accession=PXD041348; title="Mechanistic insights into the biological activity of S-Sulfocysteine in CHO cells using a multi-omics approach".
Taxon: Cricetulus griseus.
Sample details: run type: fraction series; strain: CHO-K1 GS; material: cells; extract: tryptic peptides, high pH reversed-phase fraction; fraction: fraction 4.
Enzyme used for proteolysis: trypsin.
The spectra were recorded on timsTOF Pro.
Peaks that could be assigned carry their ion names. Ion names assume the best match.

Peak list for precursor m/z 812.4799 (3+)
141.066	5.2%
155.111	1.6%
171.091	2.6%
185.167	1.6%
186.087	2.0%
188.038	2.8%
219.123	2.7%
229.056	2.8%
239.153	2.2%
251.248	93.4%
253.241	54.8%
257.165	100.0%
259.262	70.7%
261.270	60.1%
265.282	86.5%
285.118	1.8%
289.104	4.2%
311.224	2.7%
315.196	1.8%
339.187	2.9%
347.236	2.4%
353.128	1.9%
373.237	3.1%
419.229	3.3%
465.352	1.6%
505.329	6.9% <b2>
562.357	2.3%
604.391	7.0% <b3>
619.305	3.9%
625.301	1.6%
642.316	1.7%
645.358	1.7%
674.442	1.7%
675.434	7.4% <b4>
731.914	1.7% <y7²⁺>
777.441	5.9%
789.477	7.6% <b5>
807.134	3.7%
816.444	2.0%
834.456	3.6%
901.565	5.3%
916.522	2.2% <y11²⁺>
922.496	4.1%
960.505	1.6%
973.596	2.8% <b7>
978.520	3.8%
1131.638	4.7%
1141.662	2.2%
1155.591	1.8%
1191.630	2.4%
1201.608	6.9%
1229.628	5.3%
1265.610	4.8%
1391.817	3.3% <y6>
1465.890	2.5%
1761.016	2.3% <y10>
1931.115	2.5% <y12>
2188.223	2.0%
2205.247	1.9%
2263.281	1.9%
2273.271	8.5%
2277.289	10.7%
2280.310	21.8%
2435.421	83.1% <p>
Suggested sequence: (tmtpro)-SLVANLAAANC(cam)YK(tmtpro)K(tmtpro) [0.90]
Modified residues: a TMTpro tag on the N-terminus, carbamidomethylation on C11, a TMTpro tag on K13 and a TMTpro tag on K14
Molecular formula: C90[13C]21H186N22[15N]6O29S
Precursor mass error: -0.4 ppm
Neutral mass: 2434.418 Da
Order not shown by the fragments: S1-L2, L6-A7, A9-K14